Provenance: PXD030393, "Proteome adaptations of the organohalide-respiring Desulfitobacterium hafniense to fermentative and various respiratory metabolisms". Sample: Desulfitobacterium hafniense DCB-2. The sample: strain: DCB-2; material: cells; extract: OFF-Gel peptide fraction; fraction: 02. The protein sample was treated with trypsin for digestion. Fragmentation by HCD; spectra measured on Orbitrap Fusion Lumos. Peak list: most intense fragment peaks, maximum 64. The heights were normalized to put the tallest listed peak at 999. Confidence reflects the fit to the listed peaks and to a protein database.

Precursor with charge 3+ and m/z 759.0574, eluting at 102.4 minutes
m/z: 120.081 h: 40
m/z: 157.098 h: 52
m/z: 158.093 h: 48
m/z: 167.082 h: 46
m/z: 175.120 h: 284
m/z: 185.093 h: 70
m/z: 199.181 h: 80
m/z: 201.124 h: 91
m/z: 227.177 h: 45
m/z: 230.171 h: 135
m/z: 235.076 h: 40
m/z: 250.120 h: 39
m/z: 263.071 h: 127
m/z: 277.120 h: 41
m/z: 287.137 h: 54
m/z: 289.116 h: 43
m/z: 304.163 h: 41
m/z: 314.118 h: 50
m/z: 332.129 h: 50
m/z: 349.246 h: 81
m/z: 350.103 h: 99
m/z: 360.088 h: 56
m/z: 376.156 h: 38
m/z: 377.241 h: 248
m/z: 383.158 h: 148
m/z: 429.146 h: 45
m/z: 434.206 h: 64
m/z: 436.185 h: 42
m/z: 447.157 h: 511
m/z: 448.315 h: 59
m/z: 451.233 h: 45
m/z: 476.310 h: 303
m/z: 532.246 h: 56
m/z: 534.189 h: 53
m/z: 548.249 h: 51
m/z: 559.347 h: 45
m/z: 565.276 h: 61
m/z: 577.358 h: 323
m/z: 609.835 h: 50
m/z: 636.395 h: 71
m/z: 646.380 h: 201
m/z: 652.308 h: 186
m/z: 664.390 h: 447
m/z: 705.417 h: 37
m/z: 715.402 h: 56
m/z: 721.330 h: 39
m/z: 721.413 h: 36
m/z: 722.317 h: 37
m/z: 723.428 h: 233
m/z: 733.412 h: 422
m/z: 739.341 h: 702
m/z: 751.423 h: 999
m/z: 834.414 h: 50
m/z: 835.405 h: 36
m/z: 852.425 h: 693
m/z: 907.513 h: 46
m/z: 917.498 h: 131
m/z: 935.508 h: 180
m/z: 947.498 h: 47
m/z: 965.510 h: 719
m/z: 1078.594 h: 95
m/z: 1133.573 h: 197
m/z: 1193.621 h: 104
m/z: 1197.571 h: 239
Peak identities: 175.120 [y1], 304.163 [y2], 451.233 [y3], 565.276 [y4], 652.308 [y5], 739.341 [y6], 852.425 [y7], 965.510 [y8], 1078.594 [y9], 1193.621 [y10], 377.241 [b1], 476.310 [b2], 577.358 [b3], 664.390 [b4], 751.423 [b5], 935.508 [b7], 1197.571 [b9], 158.093 [y1-NH3], 287.137 [y2-NH3], 434.206 [y3-NH3], 548.249 [y4-NH3], 721.330 [y6-H2O], 722.317 [y6-NH3], 834.414 [y7-H2O], 835.405 [y7-NH3], 947.498 [y8-H2O], 559.347 [b3-H2O], 646.380 [b4-H2O], 733.412 [b5-H2O], 917.498 [b7-H2O], 1133.573 [b9-CH4SO], 349.246 [a1], 448.315 [a2], 636.395 [a4], 723.428 [a5], 907.513 [a7], 157.098 [internal SP-CO], 167.082 [internal SP-H2O], 185.093 [internal SP], 199.181 [internal IL-CO], 201.124 [internal VT], 227.177 [internal IL], 235.076 [internal SM[+15.9949]], 263.071 [internal M[+15.9949]D], 277.120 [internal FE], 289.116 [internal SSN], 314.118 [internal PSM[+15.9949]-H2O], 332.129 [internal PSM[+15.9949]], 350.103 [internal SM[+15.9949]D], 376.156 [internal M[+15.9949]DI], 436.185 [internal SSNF], 447.157 [internal PSM[+15.9949]D], 120.081 [imm(F)], 230.171 [intact tag]
First choice: [+229.1629]-FVTSSPSM[+15.9949]DILISSNFER (secure, 99%)
PTMs: a TMT 6/10/11-plex tag on the N-terminus and oxidation on M8
Formula: C97[13C]4H160N23[15N]O33S
Theoretical neutral mass: 2274.1405 Da
Share of listed intensity explained: 94%
Backbone bonds with an ion: 16 of 17
Species: Desulfitobacterium hafniense